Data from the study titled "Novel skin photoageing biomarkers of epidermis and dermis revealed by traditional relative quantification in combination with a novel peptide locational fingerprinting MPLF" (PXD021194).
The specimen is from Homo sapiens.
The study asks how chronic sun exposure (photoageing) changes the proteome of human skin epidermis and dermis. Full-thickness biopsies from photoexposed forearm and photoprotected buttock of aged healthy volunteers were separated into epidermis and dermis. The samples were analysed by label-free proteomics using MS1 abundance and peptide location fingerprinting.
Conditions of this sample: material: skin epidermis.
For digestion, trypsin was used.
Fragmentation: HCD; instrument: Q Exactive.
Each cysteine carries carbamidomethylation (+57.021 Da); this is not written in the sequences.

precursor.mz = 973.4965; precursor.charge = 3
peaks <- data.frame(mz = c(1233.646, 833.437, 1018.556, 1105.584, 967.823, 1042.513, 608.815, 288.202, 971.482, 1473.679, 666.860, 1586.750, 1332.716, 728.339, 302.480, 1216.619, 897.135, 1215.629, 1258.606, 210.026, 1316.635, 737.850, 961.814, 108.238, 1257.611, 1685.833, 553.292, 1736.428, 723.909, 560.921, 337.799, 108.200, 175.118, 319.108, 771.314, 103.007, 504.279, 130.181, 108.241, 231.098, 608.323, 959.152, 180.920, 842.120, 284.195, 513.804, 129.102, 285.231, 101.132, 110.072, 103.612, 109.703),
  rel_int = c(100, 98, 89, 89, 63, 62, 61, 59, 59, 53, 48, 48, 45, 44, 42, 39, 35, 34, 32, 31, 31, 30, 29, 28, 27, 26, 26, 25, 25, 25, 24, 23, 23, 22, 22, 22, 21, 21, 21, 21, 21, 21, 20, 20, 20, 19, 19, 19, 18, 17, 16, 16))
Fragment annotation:
y1 175.118
y2 288.202
y4 504.279
y7 833.437
y9 1018.556
y10 1105.584
y10^2 553.292
y11 1233.646
y12 1332.716
y12^2 666.860
b2 231.098
b8 971.482
b9 1042.513
b11 1257.611
b13 1473.679
b14 1586.750
b15 1685.833
y11-18 1215.629
y11-17 1216.619
y11-18^2 608.323
y11-17^2 608.815
b13-18^2 728.339
p-17^3 967.823
b11+i 1258.606
Sequence: TEELNREVATNSELVQSGKSEISELR
Confidence: 99%
Modified residues: none; Monoisotopic mass: 2917.4629 Da; Matched intensity: 64%; Bond coverage: 13 of 25; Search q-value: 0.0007; Order not fixed by the main ion series: T1-E2, E3-V8, T10-N11, S12-E13, G18-K19, S20-I22, S23-E24